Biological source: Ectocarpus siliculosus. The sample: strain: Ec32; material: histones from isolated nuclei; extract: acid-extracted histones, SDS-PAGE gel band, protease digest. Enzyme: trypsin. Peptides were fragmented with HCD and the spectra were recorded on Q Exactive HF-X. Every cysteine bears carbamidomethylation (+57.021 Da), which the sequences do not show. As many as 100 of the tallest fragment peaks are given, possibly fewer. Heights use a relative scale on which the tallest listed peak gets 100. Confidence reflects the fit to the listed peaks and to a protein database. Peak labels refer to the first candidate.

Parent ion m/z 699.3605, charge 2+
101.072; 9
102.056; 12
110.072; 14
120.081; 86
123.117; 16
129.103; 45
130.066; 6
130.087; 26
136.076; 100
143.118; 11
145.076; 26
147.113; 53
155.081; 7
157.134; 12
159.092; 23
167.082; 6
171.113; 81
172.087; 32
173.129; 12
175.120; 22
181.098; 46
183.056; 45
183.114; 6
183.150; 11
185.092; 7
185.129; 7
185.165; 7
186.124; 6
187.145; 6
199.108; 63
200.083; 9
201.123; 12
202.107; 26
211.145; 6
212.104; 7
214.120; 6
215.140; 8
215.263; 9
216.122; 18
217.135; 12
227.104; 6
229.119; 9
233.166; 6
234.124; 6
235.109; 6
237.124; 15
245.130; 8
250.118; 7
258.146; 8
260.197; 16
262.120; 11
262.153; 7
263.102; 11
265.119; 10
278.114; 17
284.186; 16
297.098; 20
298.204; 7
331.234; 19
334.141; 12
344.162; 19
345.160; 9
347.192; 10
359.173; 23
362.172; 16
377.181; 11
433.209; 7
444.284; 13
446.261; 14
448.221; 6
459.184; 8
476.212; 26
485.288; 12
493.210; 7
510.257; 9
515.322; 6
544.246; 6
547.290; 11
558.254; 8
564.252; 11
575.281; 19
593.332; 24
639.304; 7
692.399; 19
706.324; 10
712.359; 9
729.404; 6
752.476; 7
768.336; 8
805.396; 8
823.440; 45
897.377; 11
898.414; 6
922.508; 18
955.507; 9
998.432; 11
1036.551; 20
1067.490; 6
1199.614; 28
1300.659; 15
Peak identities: immonium F (120.081) | y1-H2O (129.103) | y1-NH3 (130.087) | immonium Y (136.076) | y1 (147.113) | int AI-CO (157.134) | a2 (171.113) | b2-H2O (181.098) | int AI (185.129) | int NV-CO (186.124) | b2 (199.108) | int NV (214.120) | int FD-CO (235.109) | int TY-CO (237.124) | int YN-CO (250.118) | y2 (260.197) | int FD (263.102) | int TY (265.119) | int YN (278.114) | y3 (331.234) | int FDA (334.141) | b3-H2O (344.162) | int NVM (345.160) | b3 (362.172) | int YNV (377.181) | int VFDA (433.209) | y4 (446.261) | a4 (448.221) | b4-NH3 (459.184) | b4 (476.212) | int MVFD (493.210) | a5 (547.290) | b5-NH3 (558.254) | b5 (575.281) | y5 (593.332) | y6 (692.399) | b6 (706.324) | b7 (805.396) | y7 (823.440) | y8 (922.508) | y9 (1036.551) | b9 (1067.490) | y10 (1199.614) | y11 (1300.659)
ID: PTYNVMVFDAIK (near certain)
PTMs: none
Mass error: +0.3 ppm
Matched intensity: 61%
Order taken from the database: none